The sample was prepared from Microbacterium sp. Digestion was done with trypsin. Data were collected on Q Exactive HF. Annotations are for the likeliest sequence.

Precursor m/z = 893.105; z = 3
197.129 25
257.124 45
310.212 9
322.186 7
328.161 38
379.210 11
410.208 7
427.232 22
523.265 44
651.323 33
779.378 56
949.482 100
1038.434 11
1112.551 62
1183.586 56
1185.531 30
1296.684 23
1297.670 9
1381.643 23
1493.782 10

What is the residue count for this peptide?
The peptide has 25 residues.

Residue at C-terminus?
Arginine, R.

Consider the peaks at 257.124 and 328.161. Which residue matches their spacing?
The step is 71.037; alanine (A) has residue mass 71.037 and matches it.

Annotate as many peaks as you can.
322.186	y2 +FR
379.210	y3 +G
523.265	y5 +GS
651.323	y6 +Q
779.378	y7 +Q
949.482	y9 +GI
1112.551	y10 +Y
1183.586	y11 +A
1296.684	y12 +L
257.124	b3 +AGQ
328.161	b4 +A
427.232	b5 +V
1038.434	b10
1185.531	b11 +F
1381.643	b13 +PV
410.208	b5-NH3
197.129	internal PV
310.212	internal PVL

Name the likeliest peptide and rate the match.
- AGQAVGYFEDFPVLAYGIQQGSGFR (99%)

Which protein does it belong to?
Amino acid ABC transporter substrate-binding protein/permease (PWF71_02280, A0AAJ6ARJ2, Microbacterium maritypicum), residues 194 to 218 (shared; other genes: 2).